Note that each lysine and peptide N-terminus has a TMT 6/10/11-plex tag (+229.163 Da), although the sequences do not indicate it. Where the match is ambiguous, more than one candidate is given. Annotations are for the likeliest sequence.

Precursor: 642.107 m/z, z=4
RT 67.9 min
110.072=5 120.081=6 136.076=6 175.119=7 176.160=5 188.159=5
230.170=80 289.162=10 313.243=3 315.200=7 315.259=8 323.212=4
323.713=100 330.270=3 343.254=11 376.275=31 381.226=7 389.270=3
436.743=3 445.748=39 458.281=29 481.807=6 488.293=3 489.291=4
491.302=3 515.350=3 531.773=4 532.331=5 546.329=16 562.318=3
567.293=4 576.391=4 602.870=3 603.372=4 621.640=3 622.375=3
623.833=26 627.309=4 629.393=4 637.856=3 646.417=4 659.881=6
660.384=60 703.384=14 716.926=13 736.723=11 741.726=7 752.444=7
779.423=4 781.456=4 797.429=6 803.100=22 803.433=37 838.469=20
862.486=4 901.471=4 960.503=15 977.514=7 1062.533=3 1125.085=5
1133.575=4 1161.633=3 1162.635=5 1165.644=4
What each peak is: Imm-F (120.08), cleaved tag (230.17), y3-NH3++ (315.20), a1 (315.26), y3++ (323.71), b1 (343.25), y1 (376.28), y4++ (381.23), y5-H2O++ (436.74), y5++ (445.75), b2 (458.28), b4++ (481.81), y2-NH3 (515.35), y7++ (531.77), b5++ (546.33), y8++ (567.29), b6++ (602.87), b6++ 13C (603.37), y9++ (623.83), y3-NH3 (629.39), prec-NH3++++ (637.86), y3 (646.42), b7++ (660.38), y14+++ (703.38), b8++ (716.93), y15+++ (741.73), b9++ (752.44), b11++ (838.47), b13++ (960.50), y7 (1062.53), y8 (1133.58)
What it could be:
1. IDFKELDIAGDEDNRK (0.99)
Elemental formula: C104[13C]12H188N25[15N]3O36; Calculated mass: 2564.4055 Da; Taxon: Equus caballus

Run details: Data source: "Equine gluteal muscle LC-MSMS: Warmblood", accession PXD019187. The sample was prepared from Equus caballus. Recorded for this sample: strain: Warmblood; material: gluteus medius muscle; mixed groups: myofibrillar myopathy and control horses in one TMT10 set; extract: RIPA buffer protein extract, tryptic peptides. Digestion protease: trypsin. MS used: Q Exactive HF.